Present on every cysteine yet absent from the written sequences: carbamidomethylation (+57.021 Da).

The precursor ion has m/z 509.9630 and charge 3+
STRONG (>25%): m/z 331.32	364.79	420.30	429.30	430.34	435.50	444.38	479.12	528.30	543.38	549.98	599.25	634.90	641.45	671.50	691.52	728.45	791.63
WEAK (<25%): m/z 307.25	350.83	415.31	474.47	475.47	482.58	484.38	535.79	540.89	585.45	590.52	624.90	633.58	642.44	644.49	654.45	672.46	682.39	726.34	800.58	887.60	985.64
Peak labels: 331.32 -> y3 +SPK | 444.38 -> y4 +I | 800.58 -> y8 | 429.30 -> y9++ +G | 671.50 -> b6 | 728.45 -> b7 +G | 364.79 -> b7++ | 985.64 -> b10 +GLS | 599.25 -> b12++ +VI | 691.52 -> b14++ +SP | 654.45 -> b6-NH3 | 484.38 -> b10-H2O++ | 590.52 -> b12-H2O++ | 415.31 -> a4 | 543.38 -> y5 or y11++ | 672.46 -> b6 iso1
Ranked matches:
1. Q[+0.9840]IVTVEGGLSVISPK: very weak, 20%
2. QIVTVEGGLSVISPK isolated at M+1: very weak, 5%
Observed mass: 1526.867 Da

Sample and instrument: Sample conditions: organism: Mus musculus gut microbiota; material: stool; treatment: 15N-labelled diet; mixture: labelled sample plus unlabelled day 0 reference. Protease used: trypsin. Instrument: LTQ Orbitrap Elite, CID. Low-resolution MS/MS; allow 0.5 m/z on fragment masses.